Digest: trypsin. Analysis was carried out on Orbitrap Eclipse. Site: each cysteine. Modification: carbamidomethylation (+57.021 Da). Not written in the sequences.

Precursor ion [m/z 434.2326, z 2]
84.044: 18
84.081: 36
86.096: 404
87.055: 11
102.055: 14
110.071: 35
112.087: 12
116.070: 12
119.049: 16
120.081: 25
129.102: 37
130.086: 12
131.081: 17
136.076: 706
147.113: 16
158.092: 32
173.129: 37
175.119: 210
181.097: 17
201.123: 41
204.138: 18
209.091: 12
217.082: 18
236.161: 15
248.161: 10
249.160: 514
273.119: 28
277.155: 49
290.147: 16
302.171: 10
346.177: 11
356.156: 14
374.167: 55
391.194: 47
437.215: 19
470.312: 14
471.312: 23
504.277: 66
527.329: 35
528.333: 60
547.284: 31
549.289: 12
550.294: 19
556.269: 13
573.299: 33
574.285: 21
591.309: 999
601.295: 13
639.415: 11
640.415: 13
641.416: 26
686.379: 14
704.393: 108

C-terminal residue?
Arginine, i.e. R.

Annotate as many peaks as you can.
mz,ion
175.119,y1 +R
290.147,y2 +D
391.194,y3 +T
504.277,y4 +L
591.309,y5 +S
704.393,y6 +I
277.155,b2 +YI
158.092,y1-NH3
273.119,y2-NH3
374.167,y3-NH3
573.299,y5-H2O
574.285,y5-NH3
686.379,y6-H2O
346.177,b3-H2O
249.160,a2
173.129,int. IS-CO
201.123,int. IS
217.082,int. TD
302.171,int. SLT
86.096,imm. L/I
112.087,imm. R-NH3
136.076,imm. Y

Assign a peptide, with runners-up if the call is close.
{"YISLTDR": "99%"}